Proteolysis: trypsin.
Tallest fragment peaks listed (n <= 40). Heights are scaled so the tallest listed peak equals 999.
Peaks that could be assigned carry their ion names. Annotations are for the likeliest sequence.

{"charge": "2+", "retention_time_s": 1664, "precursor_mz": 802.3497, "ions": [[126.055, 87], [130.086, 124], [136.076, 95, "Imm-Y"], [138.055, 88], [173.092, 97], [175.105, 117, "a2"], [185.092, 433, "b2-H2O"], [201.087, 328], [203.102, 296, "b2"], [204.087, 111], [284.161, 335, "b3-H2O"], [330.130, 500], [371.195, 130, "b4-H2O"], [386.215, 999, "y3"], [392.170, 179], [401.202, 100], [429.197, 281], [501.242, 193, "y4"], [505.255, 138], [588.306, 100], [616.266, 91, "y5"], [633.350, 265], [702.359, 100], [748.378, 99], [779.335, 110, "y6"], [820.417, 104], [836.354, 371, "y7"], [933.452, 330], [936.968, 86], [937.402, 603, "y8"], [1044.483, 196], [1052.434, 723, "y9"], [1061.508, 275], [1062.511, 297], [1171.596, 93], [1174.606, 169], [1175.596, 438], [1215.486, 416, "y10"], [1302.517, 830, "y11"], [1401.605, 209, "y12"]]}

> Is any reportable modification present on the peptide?
None.

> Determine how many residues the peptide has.
It contains 14 residues.

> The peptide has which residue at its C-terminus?
Arginine [R].

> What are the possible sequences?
{"TTVSYDTGYDDPNR": "near certain"}

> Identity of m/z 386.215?
Peak at m/z 386.215, assigned y3: the last 3 residues (PNR), charge 1+.

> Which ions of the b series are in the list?
b2.

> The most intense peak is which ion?
m/z 386.215 is labelled y3, which refers to the last 3 residues (PNR), charge 1+.

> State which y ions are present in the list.
y3, y4, y5, y6, y7, y8, y9, y10, y11 and y12.